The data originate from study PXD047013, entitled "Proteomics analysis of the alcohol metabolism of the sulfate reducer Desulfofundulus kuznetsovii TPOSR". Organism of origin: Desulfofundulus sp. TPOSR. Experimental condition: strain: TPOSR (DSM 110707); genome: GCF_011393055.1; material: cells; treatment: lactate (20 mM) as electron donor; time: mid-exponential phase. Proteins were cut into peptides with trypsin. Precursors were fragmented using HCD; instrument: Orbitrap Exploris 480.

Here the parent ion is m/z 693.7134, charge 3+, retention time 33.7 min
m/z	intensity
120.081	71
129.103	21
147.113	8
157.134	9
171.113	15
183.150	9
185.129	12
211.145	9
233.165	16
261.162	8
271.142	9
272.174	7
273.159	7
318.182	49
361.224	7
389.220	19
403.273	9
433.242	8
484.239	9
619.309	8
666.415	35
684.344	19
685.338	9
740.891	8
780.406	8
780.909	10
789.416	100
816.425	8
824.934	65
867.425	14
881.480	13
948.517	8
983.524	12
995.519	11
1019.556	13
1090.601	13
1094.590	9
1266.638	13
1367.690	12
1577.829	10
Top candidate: IGFIAPLTGDVKTFGESAQK
Chance of being right: 0.99
Alternatives: none
PTMs: none
Molecular formula: C95H151N23O29
Error: +6.5 ppm
Bond coverage: 14 of 19
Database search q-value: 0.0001
Source protein: Amino acid/amide ABC transporter substrate-binding protein, HAAT family (SAMN02745219_00937, A0A1M6DJ32)
Peak assignments:
120.081	71	imm(F)
129.103	21	y1-H2O
147.113	8	y1
157.134	9	int. IA-CO
171.113	15	b2
183.150	9	int. PL-CO
185.129	12	int. IA
211.145	9	int. PL
233.165	16	int. FI-CO
261.162	8	int. FI
271.142	9	unassigned
272.174	7	unassigned
273.159	7	unassigned
318.182	49	b3
361.224	7	unassigned
389.220	19	int. GFIA
403.273	9	unassigned
433.242	8	y4
484.239	9	int. PLTGD
619.309	8	y6
666.415	35	unassigned
684.344	19	y13 2+
685.338	9	unassigned
740.891	8	y14 2+
780.406	8	y15-H2O 2+
780.909	10	y15-NH3 2+
789.416	100	y15 2+
816.425	8	y16-NH3 2+
824.934	65	y16 2+
867.425	14	y8
881.480	13	y17 2+
948.517	8	unassigned
983.524	12	y19 2+
995.519	11	y9
1019.556	13	unassigned
1090.601	13	unassigned
1094.590	9	y10
1266.638	13	y12
1367.690	12	y13
1577.829	10	y15